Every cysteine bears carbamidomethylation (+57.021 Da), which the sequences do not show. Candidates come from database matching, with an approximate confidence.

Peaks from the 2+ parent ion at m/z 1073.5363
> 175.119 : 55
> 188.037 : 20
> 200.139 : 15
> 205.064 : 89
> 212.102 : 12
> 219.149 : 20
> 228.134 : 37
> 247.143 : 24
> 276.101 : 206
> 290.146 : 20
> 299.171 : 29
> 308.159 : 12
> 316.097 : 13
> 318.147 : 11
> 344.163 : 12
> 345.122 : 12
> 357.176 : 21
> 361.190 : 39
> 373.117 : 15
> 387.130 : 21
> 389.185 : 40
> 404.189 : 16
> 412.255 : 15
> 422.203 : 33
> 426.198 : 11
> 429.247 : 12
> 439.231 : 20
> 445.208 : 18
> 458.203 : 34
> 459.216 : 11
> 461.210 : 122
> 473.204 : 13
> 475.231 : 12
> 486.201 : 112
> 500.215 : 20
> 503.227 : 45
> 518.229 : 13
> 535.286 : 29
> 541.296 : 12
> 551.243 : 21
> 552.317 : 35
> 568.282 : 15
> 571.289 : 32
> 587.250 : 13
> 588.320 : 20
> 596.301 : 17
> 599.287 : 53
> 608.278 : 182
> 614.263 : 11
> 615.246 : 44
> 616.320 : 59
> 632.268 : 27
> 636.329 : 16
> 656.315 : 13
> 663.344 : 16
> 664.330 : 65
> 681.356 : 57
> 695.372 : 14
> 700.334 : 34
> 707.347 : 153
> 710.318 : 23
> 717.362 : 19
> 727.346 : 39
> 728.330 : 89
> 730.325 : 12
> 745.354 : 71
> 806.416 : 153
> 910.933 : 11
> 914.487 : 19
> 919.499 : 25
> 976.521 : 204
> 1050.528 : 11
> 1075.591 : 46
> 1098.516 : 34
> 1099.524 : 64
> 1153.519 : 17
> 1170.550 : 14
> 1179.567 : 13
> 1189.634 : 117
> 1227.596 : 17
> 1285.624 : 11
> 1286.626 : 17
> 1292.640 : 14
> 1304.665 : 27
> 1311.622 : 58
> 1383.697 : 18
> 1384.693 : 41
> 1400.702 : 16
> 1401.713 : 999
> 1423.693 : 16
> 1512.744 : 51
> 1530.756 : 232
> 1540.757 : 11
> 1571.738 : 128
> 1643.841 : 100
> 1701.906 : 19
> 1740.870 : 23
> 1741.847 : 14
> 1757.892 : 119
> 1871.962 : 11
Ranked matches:
* GM[Oxidation]ALNLEPDNVGIVVFGNDR: 99%
Chemical formula: C92H148N26O31S
Theoretical neutral mass: 2145.0525 Da
Error: +2.6 ppm
Matched intensity: 76%
Backbone bonds with an ion: 18 of 19
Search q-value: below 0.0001
Residues the ladder does not order: G1-M2
Ions assigned: [(175.119, "y1"), (290.146, "y2"), (404.189, "y3"), (461.210, "y4"), (608.278, "y5"), (707.347, "y6"), (806.416, "y7"), (919.499, "y8"), (976.521, "y9"), (1075.591, "y10"), (1189.634, "y11"), (1304.665, "y12"), (1401.713, "y13"), (1530.756, "y14"), (1643.841, "y15"), (1757.892, "y16"), (205.064, "b2"), (276.101, "b3"), (389.185, "b4"), (503.227, "b5"), (745.354, "b7"), (1170.550, "b11"), (1383.697, "y13-H2O"), (1384.693, "y13-NH3"), (1512.744, "y14-H2O"), (1740.870, "y16-NH3"), (212.102, "b3-CH4SO"), (439.231, "b5-CH4SO"), (486.201, "b5-NH3"), (552.317, "b6-CH4SO"), (599.287, "b6-NH3"), (681.356, "b7-CH4SO"), (727.346, "b7-H2O"), (728.330, "b7-NH3"), (1153.519, "b11-NH3"), (361.190, "a4"), (475.231, "a5"), (717.362, "a7"), (200.139, "int LN-CO"), (219.149, "int VF-CO"), (228.134, "int LN"), (247.143, "int VF"), (299.171, "int ALN"), (357.176, "int NLE"), (412.255, "int ALNL"), (426.198, "int PDNV"), (596.301, "int PDNVGI")]

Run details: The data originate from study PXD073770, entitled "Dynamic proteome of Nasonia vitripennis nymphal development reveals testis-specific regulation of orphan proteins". Species sampled: Nasonia vitripennis. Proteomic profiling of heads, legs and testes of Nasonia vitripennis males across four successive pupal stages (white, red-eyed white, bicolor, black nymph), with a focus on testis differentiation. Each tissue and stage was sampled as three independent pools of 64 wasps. Peptides were generated by digestion with trypsin. Run on Q Exactive HF.